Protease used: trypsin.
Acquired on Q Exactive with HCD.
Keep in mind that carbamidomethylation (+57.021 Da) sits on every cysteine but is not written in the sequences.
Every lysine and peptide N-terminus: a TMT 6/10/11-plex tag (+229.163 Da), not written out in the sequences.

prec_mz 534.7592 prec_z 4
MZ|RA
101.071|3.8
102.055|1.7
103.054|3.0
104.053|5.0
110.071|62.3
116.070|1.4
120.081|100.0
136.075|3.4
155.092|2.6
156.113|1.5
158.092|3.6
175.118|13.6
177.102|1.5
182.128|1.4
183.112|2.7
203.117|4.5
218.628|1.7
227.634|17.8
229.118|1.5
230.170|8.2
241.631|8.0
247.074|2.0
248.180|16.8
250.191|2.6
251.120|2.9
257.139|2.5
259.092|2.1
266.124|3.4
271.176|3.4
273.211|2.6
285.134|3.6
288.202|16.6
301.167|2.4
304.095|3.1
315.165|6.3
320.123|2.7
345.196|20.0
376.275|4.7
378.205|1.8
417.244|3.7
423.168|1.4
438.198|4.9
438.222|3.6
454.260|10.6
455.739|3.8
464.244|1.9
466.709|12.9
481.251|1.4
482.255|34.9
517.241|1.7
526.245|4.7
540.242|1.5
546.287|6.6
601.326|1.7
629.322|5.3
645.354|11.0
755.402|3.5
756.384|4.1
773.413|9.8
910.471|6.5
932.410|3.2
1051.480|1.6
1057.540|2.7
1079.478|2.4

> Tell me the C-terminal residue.
That is arginine (R).

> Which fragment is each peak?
{"101.071": "Q immonium", "102.055": "E immonium", "104.053": "M immonium", "110.071": "H immonium", "120.081": "F immonium", "158.092": "y1-NH3", "175.118": "y1", "229.118": "internal VE", "230.170": "cleaved tag", "241.631": "b2^2", "247.074": "internal MD", "257.139": "internal HF-CO", "259.092": "internal EE", "266.124": "internal HQ", "271.176": "y2-NH3", "285.134": "internal HF", "288.202": "y2", "304.095": "internal MDG", "315.165": "b3^2", "320.123": "internal DGF", "345.196": "b1", "378.205": "y6-H2O^2", "417.244": "y3", "438.198": "b5^2", "454.260": "a2", "455.739": "y7^2", "464.244": "b2-H2O", "466.709": "b6^2", "482.255": "b2", "540.242": "b7^2", "546.287": "y4", "601.326": "a3", "629.322": "b3", "645.354": "y5", "755.402": "y6-H2O", "756.384": "y6-NH3", "773.413": "y6", "910.471": "y7", "932.410": "b6", "1051.480": "a7", "1057.540": "y8", "1079.478": "b7"}

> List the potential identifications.
DHFMDGFFHQVEEIR
Confidence: high, 99%
Other contenders: none

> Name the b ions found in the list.
b1, b2, b3, b5, b6 and b7.

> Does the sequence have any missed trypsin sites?
It has none.

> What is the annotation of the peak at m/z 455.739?
Ion y7^2 is the peak at m/z 455.739: the last 7 residues (HQVEEIR), charge 2+.

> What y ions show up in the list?
y1, y2, y3, y4, y5, y6, y7 and y8.